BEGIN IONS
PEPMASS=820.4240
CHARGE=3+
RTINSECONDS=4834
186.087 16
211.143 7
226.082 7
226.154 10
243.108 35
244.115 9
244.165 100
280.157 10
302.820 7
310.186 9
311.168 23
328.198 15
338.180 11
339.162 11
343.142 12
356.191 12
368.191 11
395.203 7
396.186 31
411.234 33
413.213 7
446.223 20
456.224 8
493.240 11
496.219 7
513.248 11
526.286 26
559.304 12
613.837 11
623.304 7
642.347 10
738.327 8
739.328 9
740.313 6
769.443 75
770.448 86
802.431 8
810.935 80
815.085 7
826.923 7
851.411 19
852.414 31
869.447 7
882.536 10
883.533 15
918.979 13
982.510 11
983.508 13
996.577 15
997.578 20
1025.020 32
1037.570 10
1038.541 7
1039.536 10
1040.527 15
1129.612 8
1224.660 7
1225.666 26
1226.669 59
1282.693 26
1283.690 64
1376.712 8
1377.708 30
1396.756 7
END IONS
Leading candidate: (+26.02)-RLDPDAIPSPIQVIEDDRNNR
Confidence in the match: long shot
Alternatives: (+26.02)-RIDPDAIPSPIQVIEDDRNNR - long shot
Precursor neutral mass: 2458.250 Da
Annotation under the best match: 559.304 (y4+) | 280.157 (y4++) | 826.923 (y14++) | 918.979 (y16++) | 1025.020 (y18++) | 411.234 (b3+) | 339.162 (b6-NH3++)

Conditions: Source organism: Mus musculus. Experimental condition: strain: C57BL/6; material: jejunum enterocytes. Cleaved with trypsin. MS/MS fragmentation: HCD.